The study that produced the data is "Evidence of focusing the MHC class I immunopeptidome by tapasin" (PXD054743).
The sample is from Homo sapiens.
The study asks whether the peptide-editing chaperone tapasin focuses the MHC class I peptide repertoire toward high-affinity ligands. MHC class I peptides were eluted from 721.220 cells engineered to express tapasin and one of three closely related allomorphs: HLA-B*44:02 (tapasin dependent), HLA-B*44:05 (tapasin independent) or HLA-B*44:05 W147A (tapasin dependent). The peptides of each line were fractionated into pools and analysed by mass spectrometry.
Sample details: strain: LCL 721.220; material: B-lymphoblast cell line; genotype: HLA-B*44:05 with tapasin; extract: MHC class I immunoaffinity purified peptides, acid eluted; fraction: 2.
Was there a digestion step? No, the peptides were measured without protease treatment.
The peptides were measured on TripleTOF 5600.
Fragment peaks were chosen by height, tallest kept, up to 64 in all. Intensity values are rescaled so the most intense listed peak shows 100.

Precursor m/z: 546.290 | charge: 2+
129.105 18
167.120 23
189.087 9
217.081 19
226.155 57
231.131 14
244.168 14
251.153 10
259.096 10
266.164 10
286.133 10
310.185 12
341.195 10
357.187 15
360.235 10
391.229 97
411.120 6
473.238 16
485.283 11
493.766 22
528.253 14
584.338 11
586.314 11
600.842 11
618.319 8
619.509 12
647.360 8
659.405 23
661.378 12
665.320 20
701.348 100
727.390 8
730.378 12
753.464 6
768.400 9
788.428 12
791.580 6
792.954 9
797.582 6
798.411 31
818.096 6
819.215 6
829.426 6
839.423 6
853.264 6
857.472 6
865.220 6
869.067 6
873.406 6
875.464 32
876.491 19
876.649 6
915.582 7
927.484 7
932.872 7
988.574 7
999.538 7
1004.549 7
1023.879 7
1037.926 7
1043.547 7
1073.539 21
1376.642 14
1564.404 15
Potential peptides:
#1 SEKQLDPKF: 99%
Modified residues: none; Calculated mass: 1090.5659 Da; Cleavages seen: 6 of 8; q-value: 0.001; Protein: Guanylate-binding protein 6 (GBP6, Q6ZN66); Location: 253-261; Protein's organism: Homo sapiens; Order not shown by the fragments: K3-Q4, K8-F9
Fragment ions: 701.348 is b6; 391.229 is y3; 798.411 is b7; 493.766 is y8-H2O++; 217.081 is b2; 473.238 is b4; 730.378 is y6-NH3; 586.314 is b5; 189.087 is a2; 1004.549 is y8; 857.472 is y7-H2O